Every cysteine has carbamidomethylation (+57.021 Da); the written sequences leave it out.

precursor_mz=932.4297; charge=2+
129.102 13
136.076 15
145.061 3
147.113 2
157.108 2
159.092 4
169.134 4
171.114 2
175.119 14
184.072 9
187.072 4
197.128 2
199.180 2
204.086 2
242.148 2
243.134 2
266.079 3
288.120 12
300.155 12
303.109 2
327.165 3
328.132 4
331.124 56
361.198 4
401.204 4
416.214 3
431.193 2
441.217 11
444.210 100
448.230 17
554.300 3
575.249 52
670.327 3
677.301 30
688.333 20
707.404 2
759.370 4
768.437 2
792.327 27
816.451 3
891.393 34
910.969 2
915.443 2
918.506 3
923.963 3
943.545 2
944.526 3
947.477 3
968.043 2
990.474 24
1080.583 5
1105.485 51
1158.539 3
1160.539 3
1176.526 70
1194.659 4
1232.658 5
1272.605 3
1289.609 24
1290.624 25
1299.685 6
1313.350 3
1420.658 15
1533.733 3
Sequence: (carb)-TGELMLADVVDNDSWR - strong, 90%
Chemical formula: C78H122N22O29S; Theoretical neutral mass: 1862.8469 Da; Error: -1.1 ppm; Intensity explained: 77%; Backbone bonds with an ion: 13 of 15; Organism: Nematostella vectensis; Observed mass: 1862.845 Da; Order taken from the database: G2-E3, N12-D13
Peaks accounted for: 145.061 = b1; 157.108 = y1-H2O; 159.092 = imm. W; 175.119 = y1; 184.072 = b2-H2O; 187.072 = int. GE; 243.134 = int. EL; 300.155 = int. GEL; 331.124 = b3; 361.198 = y2; 416.214 = a4; 431.193 = int. GELM; 444.210 = b4; 448.230 = y3; 575.249 = b5; 670.327 = b6-H2O; 677.301 = y5; 688.333 = b6; 759.370 = b7; 792.327 = y6; 891.393 = y7; 990.474 = y8; 1105.485 = y9; 1176.526 = y10; 1289.609 = y11; 1420.658 = y12; 1533.733 = y13

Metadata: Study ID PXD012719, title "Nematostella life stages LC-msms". The sample originates from Nematostella vectensis. Digestion of the proteins employed trypsin. Acquisition instrument: Q Exactive. Fragment peaks have been charge-reduced to 1+ wherever their charge could be determined.